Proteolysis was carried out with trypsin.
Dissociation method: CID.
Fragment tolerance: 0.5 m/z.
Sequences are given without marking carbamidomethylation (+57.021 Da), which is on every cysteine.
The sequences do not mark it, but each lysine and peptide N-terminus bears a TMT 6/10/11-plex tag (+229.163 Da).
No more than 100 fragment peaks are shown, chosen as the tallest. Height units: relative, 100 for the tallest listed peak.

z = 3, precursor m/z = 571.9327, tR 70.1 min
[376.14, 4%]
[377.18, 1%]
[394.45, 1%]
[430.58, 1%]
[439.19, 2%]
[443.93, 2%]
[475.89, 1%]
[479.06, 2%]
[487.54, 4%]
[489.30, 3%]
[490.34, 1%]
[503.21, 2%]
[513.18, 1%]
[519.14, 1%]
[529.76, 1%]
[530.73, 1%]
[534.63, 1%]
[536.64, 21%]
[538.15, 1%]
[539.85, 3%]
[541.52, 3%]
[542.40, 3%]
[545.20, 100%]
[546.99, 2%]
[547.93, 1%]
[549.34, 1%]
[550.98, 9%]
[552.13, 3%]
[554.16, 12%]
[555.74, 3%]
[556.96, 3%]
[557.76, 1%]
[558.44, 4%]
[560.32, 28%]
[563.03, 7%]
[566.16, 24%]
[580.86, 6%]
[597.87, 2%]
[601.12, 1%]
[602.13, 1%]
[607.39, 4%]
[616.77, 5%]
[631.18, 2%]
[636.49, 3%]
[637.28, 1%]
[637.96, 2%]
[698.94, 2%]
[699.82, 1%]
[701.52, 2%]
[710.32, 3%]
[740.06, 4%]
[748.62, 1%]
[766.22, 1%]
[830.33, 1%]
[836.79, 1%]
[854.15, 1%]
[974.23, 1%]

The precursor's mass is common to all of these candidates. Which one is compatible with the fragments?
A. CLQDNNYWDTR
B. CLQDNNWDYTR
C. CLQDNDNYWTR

Choice B, CLQDNNWDYTR. The counts of b and y ions that match are 6 for A, 8 for B and 4 for C.

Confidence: almost certain
Peak annotations: 487.54 (b6++), 542.40 (y8++), 554.16 (y4+), 566.16 (precursor-H2O+++), 580.86 (b7++), 631.18 (b3+), 740.06 (y5+)